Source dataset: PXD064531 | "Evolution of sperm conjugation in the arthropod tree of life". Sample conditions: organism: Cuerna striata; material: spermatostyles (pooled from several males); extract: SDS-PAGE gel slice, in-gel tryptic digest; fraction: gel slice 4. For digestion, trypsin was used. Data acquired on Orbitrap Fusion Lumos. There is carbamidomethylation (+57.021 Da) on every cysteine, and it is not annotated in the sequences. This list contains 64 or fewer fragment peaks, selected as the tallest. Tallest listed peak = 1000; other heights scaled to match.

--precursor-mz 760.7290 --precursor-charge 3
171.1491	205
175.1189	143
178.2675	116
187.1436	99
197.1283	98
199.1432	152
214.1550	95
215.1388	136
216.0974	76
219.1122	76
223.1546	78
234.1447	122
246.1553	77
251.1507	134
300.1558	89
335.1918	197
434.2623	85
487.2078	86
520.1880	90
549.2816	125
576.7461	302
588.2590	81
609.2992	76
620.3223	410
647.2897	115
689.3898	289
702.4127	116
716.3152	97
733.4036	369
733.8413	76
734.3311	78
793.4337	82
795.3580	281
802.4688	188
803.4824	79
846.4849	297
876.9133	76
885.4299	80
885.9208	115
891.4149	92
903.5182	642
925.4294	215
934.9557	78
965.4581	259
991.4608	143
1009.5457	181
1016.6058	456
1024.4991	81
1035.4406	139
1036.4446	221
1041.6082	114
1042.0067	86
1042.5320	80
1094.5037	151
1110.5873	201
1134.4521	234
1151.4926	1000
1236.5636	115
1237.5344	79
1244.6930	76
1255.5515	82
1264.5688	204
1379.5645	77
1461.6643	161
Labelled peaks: 1151.49: b10, 903.52: y8, 1016.61: y9, 689.39: y6, 1134.45: b10-NH3, 1036.44: b9, 1264.57: b11, 802.47: y7, 1461.66: b13-NH3, 175.12: y1, 251.15: b2, 647.29: b6, 223.15: a2
Peptide candidates:
* HLDSHGFNQDILTLLTNVSR	90%
Calculated mass: 2279.1658 Da | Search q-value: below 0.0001 | Observed mass: 2279.165 Da | Residues the ladder does not order: H1-L2, D3-G6, F7-Q9, L15-S19
Likely co-fragmented peptide: QLFDTESSTYTYLLADVTSK [z=3] - 234.14: y2, 335.19: y3, 434.26: y4, 620.32: y6, 733.40: y7, 734.33: b6, 846.48: y8